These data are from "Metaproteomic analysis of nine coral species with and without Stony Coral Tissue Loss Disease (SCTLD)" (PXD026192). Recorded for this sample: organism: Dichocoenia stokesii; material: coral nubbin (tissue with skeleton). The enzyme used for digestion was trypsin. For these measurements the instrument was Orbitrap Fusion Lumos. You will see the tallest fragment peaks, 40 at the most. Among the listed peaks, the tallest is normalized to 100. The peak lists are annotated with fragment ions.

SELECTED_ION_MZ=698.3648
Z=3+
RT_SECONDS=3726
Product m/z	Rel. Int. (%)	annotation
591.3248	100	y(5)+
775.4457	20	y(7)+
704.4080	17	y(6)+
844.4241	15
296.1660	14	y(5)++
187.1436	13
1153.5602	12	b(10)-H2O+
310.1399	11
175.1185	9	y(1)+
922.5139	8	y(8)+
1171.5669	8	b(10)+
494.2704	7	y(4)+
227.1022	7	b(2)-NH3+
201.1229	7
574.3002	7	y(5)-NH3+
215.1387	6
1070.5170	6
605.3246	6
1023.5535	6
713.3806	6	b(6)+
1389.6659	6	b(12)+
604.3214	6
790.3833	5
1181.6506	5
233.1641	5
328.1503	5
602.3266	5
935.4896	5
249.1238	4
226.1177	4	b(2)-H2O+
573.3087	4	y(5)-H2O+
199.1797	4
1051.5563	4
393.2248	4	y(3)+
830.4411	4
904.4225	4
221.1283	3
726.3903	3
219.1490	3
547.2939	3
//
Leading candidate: DKLLQDM(+15.99)PDVFAIPTAFR - 80%; or DKLLQDMP(+15.99)DVFAIPTAFR - 5%
The doubt is over which residue is modified.
Neutral mass: 2092.073 Da